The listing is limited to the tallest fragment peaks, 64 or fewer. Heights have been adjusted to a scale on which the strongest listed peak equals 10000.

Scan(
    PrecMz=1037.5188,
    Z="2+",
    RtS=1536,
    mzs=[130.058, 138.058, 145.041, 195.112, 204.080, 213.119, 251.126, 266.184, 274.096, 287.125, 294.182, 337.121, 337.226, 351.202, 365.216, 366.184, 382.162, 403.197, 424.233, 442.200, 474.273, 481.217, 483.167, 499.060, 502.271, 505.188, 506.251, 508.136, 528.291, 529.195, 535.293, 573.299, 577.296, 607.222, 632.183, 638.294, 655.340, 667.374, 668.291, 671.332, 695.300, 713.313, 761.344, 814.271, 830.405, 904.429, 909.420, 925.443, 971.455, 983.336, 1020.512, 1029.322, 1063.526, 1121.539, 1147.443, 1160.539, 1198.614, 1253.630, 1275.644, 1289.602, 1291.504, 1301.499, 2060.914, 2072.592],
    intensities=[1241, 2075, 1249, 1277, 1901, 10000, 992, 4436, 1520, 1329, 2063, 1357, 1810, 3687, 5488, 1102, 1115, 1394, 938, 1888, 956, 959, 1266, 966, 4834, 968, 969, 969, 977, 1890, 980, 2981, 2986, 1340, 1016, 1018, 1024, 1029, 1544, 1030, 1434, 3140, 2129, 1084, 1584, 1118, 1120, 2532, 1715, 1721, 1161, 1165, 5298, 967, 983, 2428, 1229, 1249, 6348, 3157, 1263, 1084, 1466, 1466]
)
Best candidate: (pyro)-QPPPVAPEPGPVPSSPSQEPP - highly likely
Monoisotopic mass: 2073.0055 Da
Matched intensity: 40%
Bonds covered: 7 of 20
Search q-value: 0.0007
Observed mass: 2073.023 Da
Annotated peaks: y2-18 195.112, y2 213.119, internal PPV 294.182, internal PGPV 351.202, internal PPVA 365.216, b4 403.197, a5 474.273, b5 502.271, internal PGPVPS 535.293, b6 573.299, internal PEPGPV 577.296, y9 925.443, y11 1121.539, y12-18 1160.539, y13 1275.644

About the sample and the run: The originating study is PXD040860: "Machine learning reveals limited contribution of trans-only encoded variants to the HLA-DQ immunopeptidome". The analysed material came from Homo sapiens. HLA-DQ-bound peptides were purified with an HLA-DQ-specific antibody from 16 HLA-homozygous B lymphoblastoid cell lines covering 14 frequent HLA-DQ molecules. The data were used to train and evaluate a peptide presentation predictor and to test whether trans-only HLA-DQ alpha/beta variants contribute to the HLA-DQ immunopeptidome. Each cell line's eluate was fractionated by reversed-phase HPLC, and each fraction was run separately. Sample details: run type: fraction series; strain: IHW09031; material: HLA-homozygous B lymphoblastoid cells; medium: RPMI with 15% fetal bovine serum and sodium pyruvate; extract: HLA-DQ-bound peptides (SPVL3 antibody affinity eluate); fraction: RP-HPLC fraction 20. Which protease was used? None; the peptides were measured undigested. What were the spectra measured on? TripleTOF 5600.